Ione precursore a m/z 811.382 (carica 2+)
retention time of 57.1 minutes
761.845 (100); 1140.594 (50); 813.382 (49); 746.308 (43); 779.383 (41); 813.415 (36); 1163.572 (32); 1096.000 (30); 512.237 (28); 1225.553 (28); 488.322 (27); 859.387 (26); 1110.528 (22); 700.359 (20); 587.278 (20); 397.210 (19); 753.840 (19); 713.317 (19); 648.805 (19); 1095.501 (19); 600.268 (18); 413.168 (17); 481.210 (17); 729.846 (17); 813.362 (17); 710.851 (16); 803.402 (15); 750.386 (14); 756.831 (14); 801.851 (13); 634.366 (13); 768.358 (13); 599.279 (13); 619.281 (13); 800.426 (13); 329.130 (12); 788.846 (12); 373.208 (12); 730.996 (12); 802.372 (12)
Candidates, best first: {"VPEAN(deam)SSWM(ox)DTVIR": "99%"}
Share of listed intensity explained: 40%
Protein match: Dihydrolipoyllysine-residue acetyltransferase component of pyruvate dehydrogenase complex, mitochondrial (DLAT, P10515)
Residues: 491-504
Precursor neutral mass: 1620.749 Da
Order not fixed by the main ion series: S7-W8, M9-D10, T11-R14
Peaks accounted for:
761.845 (100) y13²⁺; 1140.594 (50) ?; 813.382 (49) ?; 746.308 (43) ?; 779.383 (41) precursor-CH4SO²⁺; 813.415 (36) ?; 1163.572 (32) ?; 1096.000 (30) ?; 512.237 (28) b5; 1225.553 (28) y10; 488.322 (27) y4; 859.387 (26) ?; 1110.528 (22) y9; 700.359 (20) ?; 587.278 (20) ?; 397.210 (19) b4; 753.840 (19) ?; 713.317 (19) y12²⁺; 648.805 (19) y11²⁺; 1095.501 (19) ?; 600.268 (18) ?; 413.168 (17) PEAN(deam) internal; 481.210 (17) ?; 729.846 (17) y13-CH4SO²⁺; 813.362 (17) ?; 710.851 (16) ?; 803.402 (15) ?; 750.386 (14) y6; 756.831 (14) ?; 801.851 (13) ?; 634.366 (13) ?; 768.358 (13) ?; 599.279 (13) b6; 619.281 (13) ?; 800.426 (13) ?; 329.130 (12) ?; 788.846 (12) ?; 373.208 (12) ?; 730.996 (12) ?; 802.372 (12) precursor-H2O²⁺

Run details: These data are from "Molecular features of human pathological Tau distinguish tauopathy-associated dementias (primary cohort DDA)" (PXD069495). Organism: Homo sapiens. Experimental condition: material: cerebral cortex; clinical group: chronic traumatic encephalopathy; extract: sarkosyl-insoluble fraction. enzyme=trypsin. Measured on timsTOF Pro.